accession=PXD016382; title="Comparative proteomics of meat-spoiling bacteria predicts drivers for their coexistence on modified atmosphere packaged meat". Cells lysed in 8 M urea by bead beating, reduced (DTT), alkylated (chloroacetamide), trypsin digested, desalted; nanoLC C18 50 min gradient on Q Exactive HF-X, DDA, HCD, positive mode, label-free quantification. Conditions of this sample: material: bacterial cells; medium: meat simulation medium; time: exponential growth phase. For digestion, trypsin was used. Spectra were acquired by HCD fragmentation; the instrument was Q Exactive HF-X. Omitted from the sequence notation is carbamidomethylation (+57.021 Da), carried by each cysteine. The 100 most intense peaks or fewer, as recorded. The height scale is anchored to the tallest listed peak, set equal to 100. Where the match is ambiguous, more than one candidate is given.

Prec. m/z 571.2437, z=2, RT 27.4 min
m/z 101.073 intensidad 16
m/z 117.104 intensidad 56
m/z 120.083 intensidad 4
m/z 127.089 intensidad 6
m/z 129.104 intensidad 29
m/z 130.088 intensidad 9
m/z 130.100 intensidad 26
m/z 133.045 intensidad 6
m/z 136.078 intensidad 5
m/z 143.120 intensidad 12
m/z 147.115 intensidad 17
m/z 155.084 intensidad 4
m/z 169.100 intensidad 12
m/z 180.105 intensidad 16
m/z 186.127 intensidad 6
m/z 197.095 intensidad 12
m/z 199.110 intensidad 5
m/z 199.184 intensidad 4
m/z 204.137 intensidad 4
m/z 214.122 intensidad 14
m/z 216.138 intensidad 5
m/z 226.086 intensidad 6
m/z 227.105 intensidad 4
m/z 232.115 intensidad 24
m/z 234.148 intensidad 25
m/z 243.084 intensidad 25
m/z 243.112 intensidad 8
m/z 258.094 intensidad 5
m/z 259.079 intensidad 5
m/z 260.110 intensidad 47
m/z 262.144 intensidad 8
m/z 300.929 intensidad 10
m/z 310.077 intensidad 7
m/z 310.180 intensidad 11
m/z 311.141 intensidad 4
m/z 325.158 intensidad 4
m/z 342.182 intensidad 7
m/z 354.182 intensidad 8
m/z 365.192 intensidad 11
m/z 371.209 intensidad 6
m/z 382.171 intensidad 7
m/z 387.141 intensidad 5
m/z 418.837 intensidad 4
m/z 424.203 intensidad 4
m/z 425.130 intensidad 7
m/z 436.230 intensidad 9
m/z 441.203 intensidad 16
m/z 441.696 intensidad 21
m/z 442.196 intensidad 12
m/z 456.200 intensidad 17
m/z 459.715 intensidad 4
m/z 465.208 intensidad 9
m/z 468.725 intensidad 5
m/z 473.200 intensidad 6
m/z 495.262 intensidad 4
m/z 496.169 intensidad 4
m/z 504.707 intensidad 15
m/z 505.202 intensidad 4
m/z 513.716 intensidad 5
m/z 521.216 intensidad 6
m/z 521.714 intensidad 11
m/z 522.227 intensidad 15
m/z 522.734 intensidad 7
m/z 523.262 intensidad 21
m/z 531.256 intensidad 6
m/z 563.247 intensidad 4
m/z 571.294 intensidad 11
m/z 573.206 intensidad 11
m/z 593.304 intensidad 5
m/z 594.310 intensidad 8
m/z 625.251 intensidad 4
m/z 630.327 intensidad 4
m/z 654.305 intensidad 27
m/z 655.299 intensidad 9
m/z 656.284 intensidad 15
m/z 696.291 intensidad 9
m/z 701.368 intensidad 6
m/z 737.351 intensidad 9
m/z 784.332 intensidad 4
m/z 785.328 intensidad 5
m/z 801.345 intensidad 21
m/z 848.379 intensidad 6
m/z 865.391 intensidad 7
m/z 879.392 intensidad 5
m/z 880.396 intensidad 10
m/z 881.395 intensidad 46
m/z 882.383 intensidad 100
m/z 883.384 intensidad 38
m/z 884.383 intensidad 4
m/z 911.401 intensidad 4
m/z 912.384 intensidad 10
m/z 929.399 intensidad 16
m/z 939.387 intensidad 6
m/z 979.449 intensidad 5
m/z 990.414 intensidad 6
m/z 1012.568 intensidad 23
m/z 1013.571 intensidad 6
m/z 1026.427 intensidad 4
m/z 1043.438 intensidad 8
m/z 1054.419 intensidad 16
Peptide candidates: {"VCPECGQ(+0.98)YK": 0.85}
Mods: deamidation on Q7; Bonds covered: 6 of 8; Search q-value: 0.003; Protein match: Large ribosomal subunit protein bL32 (rpmF, A0A1D2KPS4); Residues: 42-50; Species: Brochothrix thermosphacta; Order not shown by the fragments: C5-Q7
Annotation: 129.104: y1-H2O | 130.088: y1-NH3 | 133.045: immonium C(cam) | 136.078: immonium Y | 147.115: y1 | 232.115: a2 | 260.110: b2 | 310.180: y2 | 387.141: internal CPE | 441.696: y7^2 | 442.196: y7^2 13C | 521.714: y8^2 | 573.206: internal PECGQ(+0.98) | 656.284: y5 | 785.328: y6 | 882.383: y7 | 883.384: y7 13C | 884.383: y7 13C2